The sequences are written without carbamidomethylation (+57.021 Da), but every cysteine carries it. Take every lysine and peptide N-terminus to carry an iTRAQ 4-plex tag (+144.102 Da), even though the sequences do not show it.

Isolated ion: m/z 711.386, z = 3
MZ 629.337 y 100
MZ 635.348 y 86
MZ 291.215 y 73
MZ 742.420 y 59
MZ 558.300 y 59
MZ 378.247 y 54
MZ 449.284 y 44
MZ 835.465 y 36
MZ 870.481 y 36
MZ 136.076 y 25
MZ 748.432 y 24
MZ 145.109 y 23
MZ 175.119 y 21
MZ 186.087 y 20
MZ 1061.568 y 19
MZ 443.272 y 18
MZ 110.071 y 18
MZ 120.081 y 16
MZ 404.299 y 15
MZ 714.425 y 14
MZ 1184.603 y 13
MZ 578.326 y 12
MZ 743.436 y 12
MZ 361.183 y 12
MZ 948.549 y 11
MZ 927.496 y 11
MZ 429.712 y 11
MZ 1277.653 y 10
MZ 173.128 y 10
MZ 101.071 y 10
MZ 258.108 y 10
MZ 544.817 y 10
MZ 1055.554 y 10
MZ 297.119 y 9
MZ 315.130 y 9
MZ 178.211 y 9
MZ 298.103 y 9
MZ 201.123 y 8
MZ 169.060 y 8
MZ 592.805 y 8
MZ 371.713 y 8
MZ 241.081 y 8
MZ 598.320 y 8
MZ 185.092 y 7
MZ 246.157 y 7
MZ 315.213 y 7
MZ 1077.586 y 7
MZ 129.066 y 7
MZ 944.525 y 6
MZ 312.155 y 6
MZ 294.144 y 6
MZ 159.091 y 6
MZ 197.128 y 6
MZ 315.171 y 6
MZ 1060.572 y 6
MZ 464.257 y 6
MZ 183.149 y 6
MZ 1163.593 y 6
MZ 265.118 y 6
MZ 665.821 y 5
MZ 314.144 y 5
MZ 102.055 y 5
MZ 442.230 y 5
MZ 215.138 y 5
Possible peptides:
1. GLQDALQGQELSLGEASK | confident
Mods: only the fixed ones
Chemical formula: C85[13C]6H154N24[15N]2O32
Bond coverage: 16 of 17
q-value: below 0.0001
Protein: Spectrin beta chain, erythrocytic (Sptb, P15508)
Taxon: Mus musculus
Observed mass: 2131.136 Da
Identified fragments:
MZ 629.337 y 100 id b5
MZ 635.348 y 86 id y5
MZ 291.215 y 73 id y1
MZ 742.420 y 59 id b6
MZ 558.300 y 59 id b4
MZ 378.247 y 54 id y2
MZ 449.284 y 44 id y3
MZ 835.465 y 36 id y7
MZ 870.481 y 36 id b7
MZ 136.076 y 25 id none
MZ 748.432 y 24 id y6
MZ 145.109 y 23 id intact tag
MZ 175.119 y 21 id none
MZ 186.087 y 20 id int QG
MZ 1061.568 y 19 id none
MZ 443.272 y 18 id b3
MZ 110.071 y 18 id none
MZ 120.081 y 16 id none
MZ 404.299 y 15 id none
MZ 714.425 y 14 id a6
MZ 1184.603 y 13 id b10
MZ 578.326 y 12 id y4
MZ 743.436 y 12 id none
MZ 361.183 y 12 id none
MZ 948.549 y 11 id y8
MZ 927.496 y 11 id b8
MZ 429.712 y 11 id none
MZ 1277.653 y 10 id none
MZ 173.128 y 10 id int LS-CO
MZ 101.071 y 10 id imm. Q
MZ 258.108 y 10 id int QE
MZ 544.817 y 10 id none
MZ 1055.554 y 10 id b9
MZ 297.119 y 9 id none
MZ 315.130 y 9 id int QDA
MZ 178.211 y 9 id none
MZ 298.103 y 9 id none
MZ 201.123 y 8 id int LS
MZ 169.060 y 8 id none
MZ 592.805 y 8 id none
MZ 371.713 y 8 id none
MZ 241.081 y 8 id none
MZ 598.320 y 8 id none
MZ 185.092 y 7 id none
MZ 246.157 y 7 id none
MZ 315.213 y 7 id b2
MZ 1077.586 y 7 id y9
MZ 129.066 y 7 id none
MZ 944.525 y 6 id none
MZ 312.155 y 6 id none
MZ 294.144 y 6 id none
MZ 159.091 y 6 id none
MZ 197.128 y 6 id none
MZ 315.171 y 6 id none
MZ 1060.572 y 6 id y9-NH3
MZ 464.257 y 6 id none
MZ 183.149 y 6 id none
MZ 1163.593 y 6 id none
MZ 265.118 y 6 id none
MZ 665.821 y 5 id none
MZ 314.144 y 5 id int QGQ
MZ 102.055 y 5 id imm. E
MZ 442.230 y 5 id none
MZ 215.138 y 5 id none

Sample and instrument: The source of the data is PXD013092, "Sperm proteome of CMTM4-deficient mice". In terms of species, the sample is from Mus musculus. Sample details: material: sperm; itraq mix: Cmtm4 knockout and wild type. Proteolysis was carried out with trypsin. Spectra were acquired on Q Exactive.